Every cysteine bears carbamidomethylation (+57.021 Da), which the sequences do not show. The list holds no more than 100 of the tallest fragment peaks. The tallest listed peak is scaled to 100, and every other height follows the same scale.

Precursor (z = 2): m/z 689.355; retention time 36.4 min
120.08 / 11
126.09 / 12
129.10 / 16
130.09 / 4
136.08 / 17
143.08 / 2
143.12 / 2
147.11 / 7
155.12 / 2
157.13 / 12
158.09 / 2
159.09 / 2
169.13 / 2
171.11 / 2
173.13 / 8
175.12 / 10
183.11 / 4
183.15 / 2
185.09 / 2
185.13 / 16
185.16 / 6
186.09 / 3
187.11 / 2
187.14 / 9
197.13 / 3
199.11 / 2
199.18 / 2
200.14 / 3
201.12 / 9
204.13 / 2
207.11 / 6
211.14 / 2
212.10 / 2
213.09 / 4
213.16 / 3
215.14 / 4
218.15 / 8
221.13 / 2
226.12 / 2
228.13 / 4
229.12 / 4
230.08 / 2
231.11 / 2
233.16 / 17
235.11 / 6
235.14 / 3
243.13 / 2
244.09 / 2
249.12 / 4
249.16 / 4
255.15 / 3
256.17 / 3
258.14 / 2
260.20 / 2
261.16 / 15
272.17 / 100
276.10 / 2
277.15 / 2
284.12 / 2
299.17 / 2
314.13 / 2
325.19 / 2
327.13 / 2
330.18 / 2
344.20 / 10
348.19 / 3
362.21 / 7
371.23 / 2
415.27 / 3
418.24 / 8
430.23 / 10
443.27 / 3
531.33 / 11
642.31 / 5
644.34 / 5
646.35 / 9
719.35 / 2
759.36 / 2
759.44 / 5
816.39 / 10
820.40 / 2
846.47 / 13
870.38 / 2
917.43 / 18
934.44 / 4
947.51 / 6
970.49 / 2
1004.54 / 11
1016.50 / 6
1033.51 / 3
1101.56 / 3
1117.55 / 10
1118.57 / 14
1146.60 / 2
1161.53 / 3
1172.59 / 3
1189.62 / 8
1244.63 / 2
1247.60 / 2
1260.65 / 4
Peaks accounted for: 175.12 y1; 272.17 y2; 644.34 y6; 759.36 y7; 816.39 y8; 917.43 y9; 1016.50 y10; 1117.55 y11; 261.16 b2; 362.21 b3; 158.09 y1-NH3; 255.15 y2-NH3; 1247.60 y12-NH3; 344.20 b3-H2O; 443.27 b4-H2O; 233.16 a2; 244.09 GDA internal; 258.14 VTG internal; 330.18 FTV-H2O internal; 348.19 FTV internal; 120.08 immonium F
Putative peptide: IFTVTGDAVSDPR
Estimated confidence: almost certain, 99%
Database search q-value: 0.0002 | Order not fixed by the main ion series: I1-F2, A8-D11

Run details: Proteins were subjected to digestion with trypsin. The measurements used Orbitrap Fusion as the mass spectrometer and HCD for fragmentation.